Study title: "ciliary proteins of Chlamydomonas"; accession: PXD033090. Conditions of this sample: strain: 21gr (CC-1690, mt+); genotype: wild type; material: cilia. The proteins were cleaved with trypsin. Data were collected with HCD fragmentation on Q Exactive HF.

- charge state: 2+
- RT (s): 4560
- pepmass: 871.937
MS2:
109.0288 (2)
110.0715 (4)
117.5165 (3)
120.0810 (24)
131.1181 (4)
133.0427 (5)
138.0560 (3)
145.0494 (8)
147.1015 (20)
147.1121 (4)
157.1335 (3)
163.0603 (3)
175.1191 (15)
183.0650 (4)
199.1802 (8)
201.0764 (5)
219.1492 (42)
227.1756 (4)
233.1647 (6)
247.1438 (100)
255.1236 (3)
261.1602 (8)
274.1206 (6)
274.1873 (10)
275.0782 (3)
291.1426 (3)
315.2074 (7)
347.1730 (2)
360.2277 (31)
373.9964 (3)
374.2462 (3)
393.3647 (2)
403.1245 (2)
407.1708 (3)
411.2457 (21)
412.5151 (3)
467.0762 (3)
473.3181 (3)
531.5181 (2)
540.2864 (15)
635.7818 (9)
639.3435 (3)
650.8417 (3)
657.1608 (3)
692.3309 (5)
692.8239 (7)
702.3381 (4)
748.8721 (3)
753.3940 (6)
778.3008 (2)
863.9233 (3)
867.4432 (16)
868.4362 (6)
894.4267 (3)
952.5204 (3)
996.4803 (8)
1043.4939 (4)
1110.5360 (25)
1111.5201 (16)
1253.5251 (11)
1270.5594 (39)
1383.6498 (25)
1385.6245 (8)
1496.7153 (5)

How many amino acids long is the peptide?
The peptide has 14 residues.

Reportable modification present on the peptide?
Yes. Mods: carbamidomethylation on C5.

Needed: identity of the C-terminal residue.
Arginine, symbol R.

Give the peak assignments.
ion	m/z
b2	247.1438
a2	219.1492
y10	1270.5594
b3	360.2277
y11	1383.6498
y9	1110.5360
Imm-F	120.0810
y3	411.2457
y7	867.4432
y1	175.1191
y4	540.2864
y10-NH3	1253.5251
y2	274.1873
y10++	635.7818
internal IL-CO	199.1802
internal FI	261.1602
y8	996.4803
y6	753.3940
internal FI-CO	233.1647
internal LC(cam)	274.1206
Imm-C(cam)	133.0427
y12	1496.7153
y11++	692.3309
internal IL	227.1756
Imm-H	110.0715
internal FIL	374.2462
y12++	748.8721
b4	473.3181
internal C(cam)N	275.0782

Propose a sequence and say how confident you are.
VFILC(cam)NENNVEHVR
Confidence in the match: 0.99
Other possibilities: none